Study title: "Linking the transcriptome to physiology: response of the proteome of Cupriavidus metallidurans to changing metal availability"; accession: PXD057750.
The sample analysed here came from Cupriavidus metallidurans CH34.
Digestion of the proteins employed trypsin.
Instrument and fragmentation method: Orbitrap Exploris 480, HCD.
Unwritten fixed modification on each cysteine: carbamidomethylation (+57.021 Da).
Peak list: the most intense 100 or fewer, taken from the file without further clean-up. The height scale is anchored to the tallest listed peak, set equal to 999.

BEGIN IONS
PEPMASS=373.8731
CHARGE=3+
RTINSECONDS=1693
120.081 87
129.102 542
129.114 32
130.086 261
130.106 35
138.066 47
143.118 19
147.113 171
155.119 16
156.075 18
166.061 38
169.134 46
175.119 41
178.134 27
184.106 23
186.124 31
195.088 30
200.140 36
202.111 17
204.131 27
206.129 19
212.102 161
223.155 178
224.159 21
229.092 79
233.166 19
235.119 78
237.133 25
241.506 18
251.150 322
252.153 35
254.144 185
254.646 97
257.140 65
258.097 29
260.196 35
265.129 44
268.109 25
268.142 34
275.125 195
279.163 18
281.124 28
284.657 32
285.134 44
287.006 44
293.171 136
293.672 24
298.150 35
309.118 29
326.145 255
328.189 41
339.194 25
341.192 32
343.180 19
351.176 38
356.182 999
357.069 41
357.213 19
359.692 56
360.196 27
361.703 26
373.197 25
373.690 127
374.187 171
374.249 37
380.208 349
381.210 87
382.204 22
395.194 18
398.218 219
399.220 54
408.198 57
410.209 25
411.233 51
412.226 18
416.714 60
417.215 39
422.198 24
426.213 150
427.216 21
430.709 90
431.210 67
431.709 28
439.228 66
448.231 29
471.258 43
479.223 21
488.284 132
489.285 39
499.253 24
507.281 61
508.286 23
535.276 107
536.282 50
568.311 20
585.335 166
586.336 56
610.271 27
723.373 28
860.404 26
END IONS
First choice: HLFHPNNLK
Match probability: 99%
Other contenders: nothing close
Modified residues: none | Chemical formula: C52H78N16O12 | Precursor error: -0.9 ppm | Share of listed intensity explained: 50% | Bonds covered: 7 of 8 | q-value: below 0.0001 | Neutral mass: 1118.597 Da | Residues whose order the peaks leave open: none
Fragment assignments: 129.10 y1-H2O | 380.21 b3-H2O | 251.15 b2 | 130.09 y1-NH3 | 326.15 internal PNN | 398.22 b3 | 223.16 a2 | 147.11 y1 | 585.34 y5 | 293.17 y5^2 | 488.28 y4 | 535.28 b4 | 430.71 b7^2 | 381.21 b3-H2O+i | 120.08 imm(F) | 431.21 b7^2+i | 439.23 internal PNNL | 507.28 a4 | 586.34 y5+i | 399.22 b3+i | 536.28 b4+i | 471.26 y4-NH3 | 328.19 y8^3 | 489.29 y4+i | 260.20 y2 | 252.15 b2+i | 130.11 y1-H2O+i | 268.14 b4^2 | 284.66 y5-NH3^2 | 431.71 b7^2+2i | 361.70 y6^2 | 422.20 b7-NH3^2 | 293.67 y5^2+i | 508.29 a4+i | 224.16 a2+i | 568.31 y5-NH3 | 357.21 y3-NH3